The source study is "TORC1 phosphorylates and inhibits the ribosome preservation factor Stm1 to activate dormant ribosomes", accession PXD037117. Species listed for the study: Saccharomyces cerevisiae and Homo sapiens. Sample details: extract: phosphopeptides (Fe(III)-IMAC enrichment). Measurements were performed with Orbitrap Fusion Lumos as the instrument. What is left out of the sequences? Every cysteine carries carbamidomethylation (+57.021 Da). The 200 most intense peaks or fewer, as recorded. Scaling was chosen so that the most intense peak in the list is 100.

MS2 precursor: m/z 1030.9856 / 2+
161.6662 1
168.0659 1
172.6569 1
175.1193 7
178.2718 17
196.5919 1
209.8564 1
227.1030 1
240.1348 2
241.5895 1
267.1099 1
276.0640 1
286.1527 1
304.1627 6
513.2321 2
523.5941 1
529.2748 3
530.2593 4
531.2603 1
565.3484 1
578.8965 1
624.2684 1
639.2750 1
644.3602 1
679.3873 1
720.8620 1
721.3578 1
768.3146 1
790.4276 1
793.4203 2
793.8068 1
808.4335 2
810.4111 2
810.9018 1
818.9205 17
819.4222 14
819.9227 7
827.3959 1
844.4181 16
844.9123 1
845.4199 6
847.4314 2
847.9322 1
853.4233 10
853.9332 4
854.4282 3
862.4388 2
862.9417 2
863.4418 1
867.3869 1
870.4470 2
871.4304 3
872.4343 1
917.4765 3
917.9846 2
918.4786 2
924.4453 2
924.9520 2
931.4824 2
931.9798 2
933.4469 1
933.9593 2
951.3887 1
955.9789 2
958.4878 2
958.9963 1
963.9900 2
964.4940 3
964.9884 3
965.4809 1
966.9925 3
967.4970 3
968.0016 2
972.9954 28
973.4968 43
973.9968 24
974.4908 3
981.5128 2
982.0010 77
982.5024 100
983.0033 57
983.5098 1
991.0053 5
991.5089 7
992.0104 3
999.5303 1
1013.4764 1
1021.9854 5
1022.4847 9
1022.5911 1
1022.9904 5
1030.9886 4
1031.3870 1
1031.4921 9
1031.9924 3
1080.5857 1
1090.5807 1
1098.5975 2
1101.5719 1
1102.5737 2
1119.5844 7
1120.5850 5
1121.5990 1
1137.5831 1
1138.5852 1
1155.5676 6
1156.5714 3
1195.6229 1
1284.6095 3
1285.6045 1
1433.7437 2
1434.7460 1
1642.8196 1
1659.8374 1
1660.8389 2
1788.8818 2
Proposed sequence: EKS[Phospho]PVREPVDNLSPEER (very strong, 99%)
Formula: C83H138N25O34P
Calculated mass: 2059.9576 Da
Assignments: 982.5024 precursor-H3PO4^2+i, 982.0010 precursor-H3PO4^2, 983.0033 precursor-H3PO4^2+2i, 818.9205 y14^2, 844.4181 y7, 819.4222 y14^2+i, 853.4233 y15-H3PO4^2, 1031.4921 precursor^2+i, 1022.4847 precursor-NH3^2, 1119.5844 b10-H3PO4, 175.1193 y1, 819.9227 y14^2+2i, 845.4199 y7+i, 304.1627 y2, 1155.5676 y10, 1120.5850 b10-H3PO4+i, 1021.9854 precursor-H2O^2, 1022.9904 precursor-NH3^2+i, 853.9332 y15-H3PO4^2+i, 530.2593 y4, 1030.9886 precursor^2, 1156.5714 y10+i, 1284.6095 y11, 1031.9924 precursor^2+2i, 854.4282 y15-H3PO4^2+2i, 917.4765 y16-H3PO4^2, 1660.8389 b15-H3PO4+i, 918.4786 y16-H3PO4^2+2i, 513.2321 y4-NH3, 808.4335 b7-H3PO4, 1788.8818 b16-H3PO4, 917.9846 y16-H3PO4^2+i, 810.4111 y14-NH3^2, 1433.7437 b13-H3PO4, 240.1348 b2-H2O, 1659.8374 b15-H3PO4, 1285.6045 y11+i, 721.3578 y12^2+i, 531.2603 y4+i, 1121.5990 b10-H3PO4+2i, 1434.7460 b13-H3PO4+i, 827.3959 y7-NH3, 983.5098 precursor-H3PO4^2+3i, 227.1030 internal EP, 720.8620 y12^2, 679.3873 b6-H3PO4, 810.9018 y14-NH3^2+i, 286.1527 y2-H2O